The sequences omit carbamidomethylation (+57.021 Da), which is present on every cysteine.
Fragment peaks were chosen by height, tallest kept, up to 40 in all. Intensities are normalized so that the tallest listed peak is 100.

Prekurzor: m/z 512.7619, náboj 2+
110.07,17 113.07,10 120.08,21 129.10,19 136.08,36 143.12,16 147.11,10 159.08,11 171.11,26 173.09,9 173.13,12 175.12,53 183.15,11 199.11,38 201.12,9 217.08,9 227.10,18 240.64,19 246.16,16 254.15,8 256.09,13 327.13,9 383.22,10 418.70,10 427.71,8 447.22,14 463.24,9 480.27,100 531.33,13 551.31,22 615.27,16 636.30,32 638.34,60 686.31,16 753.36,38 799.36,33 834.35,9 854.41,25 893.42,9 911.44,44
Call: LGTDSAPHAR, secure, 99%
PTMs: none
Calculated monoisotopic mass: 1023.5098 Da
Error: -0.5 ppm
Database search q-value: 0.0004
From protein: Dihydroorotase (pyrC, Q1LRD4)
Residues: 245-254
Measured neutral mass: 1023.509 Da
Termini: one end was not made by the enzyme
What each peak is:
ion	m/z
Imm-H	110.07
a2	143.12
internal GT	159.08
b2	171.11
y1	175.12
internal TD	217.08
y2	246.16
b3-H2O	254.15
y3	383.22
y8-H2O++	418.70
y8++	427.71
y9-H2O++	447.22
y4-NH3	463.24
y4	480.27
y5	551.31
y6	638.34
y7	753.36
y8	854.41
y9-H2O	893.42
y9	911.44

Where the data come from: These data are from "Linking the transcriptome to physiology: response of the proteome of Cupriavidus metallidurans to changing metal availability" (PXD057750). The sample comes from Cupriavidus metallidurans CH34. Recorded for this sample: medium: Tris-buffered mineral salt medium with sodium gluconate. Proteolysis was carried out with trypsin. Note that the data were acquired on Orbitrap Exploris 480 with HCD fragmentation.